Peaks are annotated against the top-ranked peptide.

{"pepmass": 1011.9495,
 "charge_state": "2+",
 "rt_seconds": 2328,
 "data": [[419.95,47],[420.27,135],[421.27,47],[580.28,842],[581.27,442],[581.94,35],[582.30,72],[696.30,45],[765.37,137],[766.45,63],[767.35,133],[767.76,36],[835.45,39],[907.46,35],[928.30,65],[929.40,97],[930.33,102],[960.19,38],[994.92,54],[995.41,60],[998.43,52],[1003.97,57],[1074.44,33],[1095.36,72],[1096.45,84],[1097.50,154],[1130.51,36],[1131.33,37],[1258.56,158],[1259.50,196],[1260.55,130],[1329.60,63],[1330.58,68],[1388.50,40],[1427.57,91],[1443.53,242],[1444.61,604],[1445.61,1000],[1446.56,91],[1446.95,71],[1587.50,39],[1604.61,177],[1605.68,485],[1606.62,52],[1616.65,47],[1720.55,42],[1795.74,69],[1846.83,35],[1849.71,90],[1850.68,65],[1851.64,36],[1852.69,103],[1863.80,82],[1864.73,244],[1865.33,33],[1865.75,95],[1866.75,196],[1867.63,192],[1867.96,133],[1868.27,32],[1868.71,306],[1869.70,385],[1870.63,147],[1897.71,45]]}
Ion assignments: 580.28 = y(5) or b(2), 1443.53 = b(12) or y(15), 1258.56 = y(13), 765.37 = b(4), 420.27 = b(1), 1095.36 = y(12), 928.30 = b(5), 998.43 = b(6)-NH3, 421.27 = b(1) M+1
Top hit: (tmtpro)-DC(cam)GQYSGGGAADGNAYR [strong]
Mods: a TMTpro tag on the N-terminus and carbamidomethylation on C2 | Chemical formula: C76[13C]7H124N24[15N]2O31S | Monoisotopic mass: 2021.8822 Da | Error: +1.1 ppm | Intensity explained: 20% | Bonds covered: 3 of 16 | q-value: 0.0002 | Organism: Streptomyces formicae

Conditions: Sampled organism(s): Streptomyces formicae. Enzymatic digestion was performed using trypsin. Fragmentation by CID; spectra measured on Orbitrap Eclipse. MS2 resolution: low (0.5 m/z tolerance).